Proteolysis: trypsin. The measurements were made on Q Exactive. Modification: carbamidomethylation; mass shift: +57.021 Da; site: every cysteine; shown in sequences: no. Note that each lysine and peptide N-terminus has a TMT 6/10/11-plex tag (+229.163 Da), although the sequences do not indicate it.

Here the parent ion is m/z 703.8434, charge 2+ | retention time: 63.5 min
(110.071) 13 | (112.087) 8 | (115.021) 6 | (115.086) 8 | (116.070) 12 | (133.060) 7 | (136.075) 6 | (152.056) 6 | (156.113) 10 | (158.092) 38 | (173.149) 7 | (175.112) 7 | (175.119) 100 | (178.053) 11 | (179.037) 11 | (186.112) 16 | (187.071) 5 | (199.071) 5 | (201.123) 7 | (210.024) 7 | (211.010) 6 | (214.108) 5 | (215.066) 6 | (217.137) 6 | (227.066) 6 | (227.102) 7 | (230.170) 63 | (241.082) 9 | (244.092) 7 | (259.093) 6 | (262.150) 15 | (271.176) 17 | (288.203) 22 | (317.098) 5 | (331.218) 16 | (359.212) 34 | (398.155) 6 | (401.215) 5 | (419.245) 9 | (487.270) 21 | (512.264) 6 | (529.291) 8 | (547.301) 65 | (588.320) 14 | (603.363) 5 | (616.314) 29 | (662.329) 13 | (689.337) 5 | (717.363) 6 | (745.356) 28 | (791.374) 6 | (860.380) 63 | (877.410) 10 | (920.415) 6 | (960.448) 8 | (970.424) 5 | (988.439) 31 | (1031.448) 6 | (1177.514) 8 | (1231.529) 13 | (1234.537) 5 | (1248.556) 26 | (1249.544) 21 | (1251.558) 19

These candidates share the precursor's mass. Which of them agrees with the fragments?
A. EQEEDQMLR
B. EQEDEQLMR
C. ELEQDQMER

A

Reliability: confident
Assigned peaks: 112.087: Imm-R-NH3, 158.092: y1-NH3, 175.119: y1, 230.170: intact tag, 241.082: internal EE-H2O, 244.092: internal DQ, 259.093: internal EE, 271.176: y2-NH3, 288.203: y2, 331.218: a1, 359.212: b1, 419.245: y3, 487.270: b2, 529.291: y4-H2O, 547.301: y4, 588.320: a3, 616.314: b3, 662.329: y5, 717.363: a4, 745.356: b4, 791.374: y6, 860.380: b5, 920.415: y7, 960.448: a6, 970.424: b6-H2O, 988.439: b6, 1031.448: y8-NH3